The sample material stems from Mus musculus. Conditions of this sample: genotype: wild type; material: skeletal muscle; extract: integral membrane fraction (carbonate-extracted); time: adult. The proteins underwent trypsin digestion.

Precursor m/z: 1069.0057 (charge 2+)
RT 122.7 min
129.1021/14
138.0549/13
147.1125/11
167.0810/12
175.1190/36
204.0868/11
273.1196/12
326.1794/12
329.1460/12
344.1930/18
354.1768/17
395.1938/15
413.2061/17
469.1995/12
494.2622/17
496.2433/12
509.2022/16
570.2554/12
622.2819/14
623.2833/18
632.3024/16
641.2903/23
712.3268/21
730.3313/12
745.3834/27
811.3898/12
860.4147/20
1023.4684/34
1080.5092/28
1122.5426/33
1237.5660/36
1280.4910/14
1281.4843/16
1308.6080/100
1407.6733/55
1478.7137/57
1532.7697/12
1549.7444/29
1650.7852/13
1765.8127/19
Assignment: GTGGVDTAAVADVYDIS[+27.9949]NIDR, 85%; none of these, 15%
Molecular formula: C89H141N25O36 | Monoisotopic mass: 2135.9971 Da | Error: -0.1 ppm | Bonds covered: 14 of 20 | Taxon: Mus musculus | Order taken from the database: G1-G4, S17-D20
Matched peaks: {"y1+": 175.1190, "y5+": 632.3024, "y6+": 745.3834, "y7+": 860.4147, "y8+": 1023.4684, "y9+": 1122.5426, "y10+": 1237.5660, "y11+": 1308.6080, "y12+": 1407.6733, "y13+": 1478.7137, "y14+": 1549.7444, "y15+": 1650.7852, "y16+": 1765.8127, "b4+": 273.1196, "b9+": 730.3313, "b5-H2O+": 354.1768, "b6-H2O+": 469.1995, "b7-H2O+": 570.2554, "b8-H2O+": 641.2903, "b9-H2O+": 712.3268, "b10-H2O+": 811.3898, "GGVD internal": 329.1460}